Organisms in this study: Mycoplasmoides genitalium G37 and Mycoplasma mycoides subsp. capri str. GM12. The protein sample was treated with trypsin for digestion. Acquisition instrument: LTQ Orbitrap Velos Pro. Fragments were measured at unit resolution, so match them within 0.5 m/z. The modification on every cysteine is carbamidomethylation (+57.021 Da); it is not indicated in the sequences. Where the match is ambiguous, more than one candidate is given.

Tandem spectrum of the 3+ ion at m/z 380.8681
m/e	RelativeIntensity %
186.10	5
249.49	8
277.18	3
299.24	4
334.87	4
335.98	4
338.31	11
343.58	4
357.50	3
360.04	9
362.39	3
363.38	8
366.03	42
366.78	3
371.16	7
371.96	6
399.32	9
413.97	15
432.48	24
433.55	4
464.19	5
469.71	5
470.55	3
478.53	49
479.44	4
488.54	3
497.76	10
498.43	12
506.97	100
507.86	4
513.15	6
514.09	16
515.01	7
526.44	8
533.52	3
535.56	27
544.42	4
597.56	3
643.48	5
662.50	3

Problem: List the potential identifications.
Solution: ANWTAVVSHR
Match probability: 0.99
Alternatives: -

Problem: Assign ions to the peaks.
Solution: 186.10 -> b2+ | 299.24 -> y5++ | 334.87 -> y6++ | 399.32 -> y3+ | 478.53 -> y8++ | 498.43 -> y4+ | 526.44 -> y9-H2O++ or b5-H2O+ | 535.56 -> y9++ | 544.42 -> b5+ | 597.56 -> y5+ | 643.48 -> b6+